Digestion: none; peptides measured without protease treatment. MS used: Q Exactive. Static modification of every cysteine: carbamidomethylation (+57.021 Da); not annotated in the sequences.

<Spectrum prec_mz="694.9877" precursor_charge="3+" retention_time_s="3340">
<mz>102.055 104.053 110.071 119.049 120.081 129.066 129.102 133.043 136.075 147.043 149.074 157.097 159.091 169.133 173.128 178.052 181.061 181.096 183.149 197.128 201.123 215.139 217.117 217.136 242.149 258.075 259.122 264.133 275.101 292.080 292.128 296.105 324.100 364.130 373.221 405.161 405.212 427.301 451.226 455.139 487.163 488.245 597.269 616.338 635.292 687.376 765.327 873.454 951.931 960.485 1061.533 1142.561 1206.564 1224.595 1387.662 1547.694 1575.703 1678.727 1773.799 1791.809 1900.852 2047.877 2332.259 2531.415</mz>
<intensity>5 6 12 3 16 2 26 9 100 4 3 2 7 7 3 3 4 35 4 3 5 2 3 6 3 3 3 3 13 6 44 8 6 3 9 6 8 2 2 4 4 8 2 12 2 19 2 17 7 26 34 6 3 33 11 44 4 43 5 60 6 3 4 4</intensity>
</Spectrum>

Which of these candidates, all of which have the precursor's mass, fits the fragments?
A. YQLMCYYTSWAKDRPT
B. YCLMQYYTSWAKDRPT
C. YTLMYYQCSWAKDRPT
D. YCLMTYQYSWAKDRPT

Answer: A, YQLMCYYTSWAKDRPT. Count of matched b and y ions: 15 for A, 11 for B, 7 for C and 8 for D.

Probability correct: 0.99
Peak annotations:
y2	217.117
y3	373.221
y4	488.245
y5	616.338
y6	687.376
y7	873.454
y8	960.485
y9	1061.533
y10	1224.595
y11	1387.662
y12	1547.694
y13	1678.727
y14	1791.809
b2	292.128
b3	405.212
y1-H2O	102.055
y14-H2O	1773.799
y15-NH3++	951.931
b2-NH3	275.101
a2	264.133
internal QL	242.149
internal MC	292.080
internal CY-CO	296.105
internal CY	324.100
internal LMC	405.161
internal MCY	455.139
internal CYY	487.163
imm(M)	104.053
imm(C(cam))	133.043
imm(Y)	136.075
imm(W)	159.091